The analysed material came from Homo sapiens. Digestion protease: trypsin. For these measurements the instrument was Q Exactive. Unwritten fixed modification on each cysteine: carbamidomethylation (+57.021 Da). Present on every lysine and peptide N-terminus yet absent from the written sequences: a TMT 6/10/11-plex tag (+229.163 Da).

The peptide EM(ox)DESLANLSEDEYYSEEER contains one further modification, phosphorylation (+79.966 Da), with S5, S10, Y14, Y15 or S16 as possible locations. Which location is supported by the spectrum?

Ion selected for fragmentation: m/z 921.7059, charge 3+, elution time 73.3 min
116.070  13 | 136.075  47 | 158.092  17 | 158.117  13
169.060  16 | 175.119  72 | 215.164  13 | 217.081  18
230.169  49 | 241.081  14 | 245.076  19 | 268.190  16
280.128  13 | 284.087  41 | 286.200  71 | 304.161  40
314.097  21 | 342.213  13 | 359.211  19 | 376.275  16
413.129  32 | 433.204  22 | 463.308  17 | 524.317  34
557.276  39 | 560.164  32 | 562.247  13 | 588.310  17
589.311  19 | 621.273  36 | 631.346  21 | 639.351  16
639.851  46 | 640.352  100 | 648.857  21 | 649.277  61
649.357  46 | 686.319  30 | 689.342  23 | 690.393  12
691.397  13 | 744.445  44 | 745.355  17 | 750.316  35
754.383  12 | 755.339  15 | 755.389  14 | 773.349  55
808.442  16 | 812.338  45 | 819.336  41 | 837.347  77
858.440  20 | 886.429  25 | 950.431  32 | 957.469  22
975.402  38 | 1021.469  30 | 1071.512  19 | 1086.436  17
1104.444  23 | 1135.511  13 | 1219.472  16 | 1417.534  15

The modification is on S10: EM(ox)DESLANLS(ph)EDEYYSEEER. The fragment evidence, y7 at 975.402, y8 at 1104.444 and y9 at 1219.472, agrees with S10 but not with Y14. The signal assigned to b5 at 837.347, b6 at 950.431 and b7 at 1021.469 is compatible with S10 and not with S5. Modification at S10 explains y6 at 812.338, y7 at 975.402 and y8 at 1104.444; modification at Y15 does not.

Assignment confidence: near certain
Fragment matches: 136.075: Y immonium; 158.092: y1-NH3; 175.119: y1; 230.169: whole tag; 304.161: y2; 359.211: b1; 433.204: y3; 557.276: b3-CH4SO; 562.247: y4; 621.273: b3; 649.277: y5; 686.319: b4-CH4SO; 750.316: b4; 773.349: b5-CH4SO; 812.338: y6; 819.336: b5-H2O; 837.347: b5; 886.429: b6-CH4SO; 950.431: b6; 957.469: b7-CH4SO; 975.402: y7; 1021.469: b7; 1071.512: b8-CH4SO; 1086.436: y8-H2O; 1104.444: y8; 1135.511: b8; 1219.472: y9; 1417.534: y11-H3PO4